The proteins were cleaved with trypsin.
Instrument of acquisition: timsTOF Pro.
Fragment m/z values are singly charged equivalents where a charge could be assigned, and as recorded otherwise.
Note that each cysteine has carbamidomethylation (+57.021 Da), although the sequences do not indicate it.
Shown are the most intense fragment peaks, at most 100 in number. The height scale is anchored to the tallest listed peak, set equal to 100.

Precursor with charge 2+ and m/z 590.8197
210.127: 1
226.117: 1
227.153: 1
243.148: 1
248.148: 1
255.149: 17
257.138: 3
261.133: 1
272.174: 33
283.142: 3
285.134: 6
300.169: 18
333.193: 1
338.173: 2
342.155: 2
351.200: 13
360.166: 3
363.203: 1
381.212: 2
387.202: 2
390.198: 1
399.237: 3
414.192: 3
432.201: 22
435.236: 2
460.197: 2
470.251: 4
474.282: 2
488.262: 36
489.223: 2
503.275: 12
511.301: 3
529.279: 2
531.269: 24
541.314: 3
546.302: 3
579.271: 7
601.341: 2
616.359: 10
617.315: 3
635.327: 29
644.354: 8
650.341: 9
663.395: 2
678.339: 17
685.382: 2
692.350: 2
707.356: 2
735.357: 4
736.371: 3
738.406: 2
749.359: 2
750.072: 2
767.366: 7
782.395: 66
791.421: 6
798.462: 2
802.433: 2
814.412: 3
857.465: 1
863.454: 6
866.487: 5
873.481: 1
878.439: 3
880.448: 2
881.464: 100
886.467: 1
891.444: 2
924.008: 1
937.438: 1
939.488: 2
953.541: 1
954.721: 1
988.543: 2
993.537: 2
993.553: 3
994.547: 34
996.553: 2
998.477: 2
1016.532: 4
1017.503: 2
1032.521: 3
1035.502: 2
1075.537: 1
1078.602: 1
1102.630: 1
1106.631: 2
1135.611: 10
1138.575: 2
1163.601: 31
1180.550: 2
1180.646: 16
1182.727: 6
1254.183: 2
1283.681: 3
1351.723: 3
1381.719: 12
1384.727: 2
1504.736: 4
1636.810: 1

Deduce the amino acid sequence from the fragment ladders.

Precursor m/z 590.8197, charge 2+, neutral mass 1179.625 Da.

In the y series, reading runs from the C-terminus and begins at water plus a proton (19.018):
y 351.200: +332.182 = a gap (residues unknown)
y 488.262: +137.062 = H
y 635.327: +147.065 = F
y 782.395: +147.068 = F
y 881.464: +99.069 = V
y 994.547: +113.083 = L/I
Last y ion to whole peptide (MH+): 186.09 = W

The b series is read from the N-terminus and starts from a proton (1.007):
b2 300.169: +299.162 = possibly L/I + W
b3 399.237: +99.068 = V
b4 546.302: +147.065 = F

The steps fix WLVFFH<gap 332.182>, where a mass stands for residues that they leave open. L = Leu or Ile.

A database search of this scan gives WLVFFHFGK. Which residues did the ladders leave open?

332.182 Da is FGK, whose residues add up to 332.185.
Peptide mass: 1179.623 Da (calculated).

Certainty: confident
Annotation:
y(7): 881.464
y(6): 782.395
y(4): 488.262
y(8): 994.547
a(2): 272.174
y(5): 635.327
VFFH internal: 531.269
FFH internal: 432.201
b(2): 300.169
y(3): 351.200
FFHF internal: 579.271
FH internal: 285.134
y(4)-H2O: 470.251
b(3): 399.237
FH-CO internal: 257.138
b(4): 546.302
HFG internal: 342.155
FHFG internal: 489.223
y(3)-H2O: 333.193